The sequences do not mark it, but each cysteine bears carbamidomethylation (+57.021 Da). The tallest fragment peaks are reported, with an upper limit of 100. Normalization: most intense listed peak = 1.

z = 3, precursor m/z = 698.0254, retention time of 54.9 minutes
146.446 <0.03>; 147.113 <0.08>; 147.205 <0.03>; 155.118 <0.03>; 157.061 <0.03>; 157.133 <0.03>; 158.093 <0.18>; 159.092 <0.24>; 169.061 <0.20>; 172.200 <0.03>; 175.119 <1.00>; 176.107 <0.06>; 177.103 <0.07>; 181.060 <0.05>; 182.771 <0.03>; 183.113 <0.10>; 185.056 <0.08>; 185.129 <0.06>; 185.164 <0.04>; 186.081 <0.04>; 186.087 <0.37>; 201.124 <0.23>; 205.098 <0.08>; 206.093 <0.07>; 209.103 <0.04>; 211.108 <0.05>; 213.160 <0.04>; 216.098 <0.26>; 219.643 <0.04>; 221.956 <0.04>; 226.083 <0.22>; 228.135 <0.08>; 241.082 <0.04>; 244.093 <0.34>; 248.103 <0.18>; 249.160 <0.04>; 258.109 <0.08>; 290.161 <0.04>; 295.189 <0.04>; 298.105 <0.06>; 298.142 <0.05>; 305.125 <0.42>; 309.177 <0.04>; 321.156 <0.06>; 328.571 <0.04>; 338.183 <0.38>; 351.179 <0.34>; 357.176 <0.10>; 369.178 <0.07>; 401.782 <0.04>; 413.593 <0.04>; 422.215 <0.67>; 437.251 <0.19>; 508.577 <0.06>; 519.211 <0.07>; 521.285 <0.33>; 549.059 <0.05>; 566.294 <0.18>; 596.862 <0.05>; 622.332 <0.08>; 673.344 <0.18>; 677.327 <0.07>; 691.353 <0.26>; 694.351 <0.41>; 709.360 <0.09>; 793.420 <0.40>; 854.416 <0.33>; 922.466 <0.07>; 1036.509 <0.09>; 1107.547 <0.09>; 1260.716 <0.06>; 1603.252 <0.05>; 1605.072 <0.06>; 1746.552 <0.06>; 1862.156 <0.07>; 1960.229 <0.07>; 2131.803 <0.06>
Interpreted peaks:
175.119 → y1
422.215 → b4
694.351 → y5
793.420 → y6
338.183 → y2
186.087 → int. AN
244.093 → int. NE
351.179 → b3
521.285 → b5
854.416 → b8-H2O
691.353 → b7-H2O
216.098 → int. NE-CO
201.124 → int. VT
226.083 → int. NE-H2O
437.251 → y3
566.294 → y4
158.093 → y1-NH3
183.113 → int. VT-H2O
357.176 → int. EVQ
709.360 → b7
1107.547 → y9
1036.509 → y8
258.109 → int. QE
228.135 → int. VQ
622.332 → b6
922.466 → y7
677.327 → y5-NH3
185.129 → int. IA
321.156 → y2-NH3
209.103 → int. HA
157.133 → int. IA-CO
Call: (carb)-GIHAVTSYIANEVQEVYR, probability 0.90
Modified residues: carbamylation on the N-terminus
Formula: C92H142N26O30
Monoisotopic mass: 2091.0385 Da
Precursor error: +7.6 ppm
Explained intensity: 68%
Bonds covered: 14 of 17
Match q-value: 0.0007
Protein's organism: Vibrio anguillarum
Precursor neutral mass: 2091.054 Da
Residues the ladder does not order: G1-H3, Y8-I9

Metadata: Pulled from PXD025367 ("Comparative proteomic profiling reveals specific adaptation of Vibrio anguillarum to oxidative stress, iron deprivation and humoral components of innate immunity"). Origin (species): Vibrio anguillarum. Digested with trypsin. The instrument in this experiment was Q Exactive; ions were fragmented by HCD.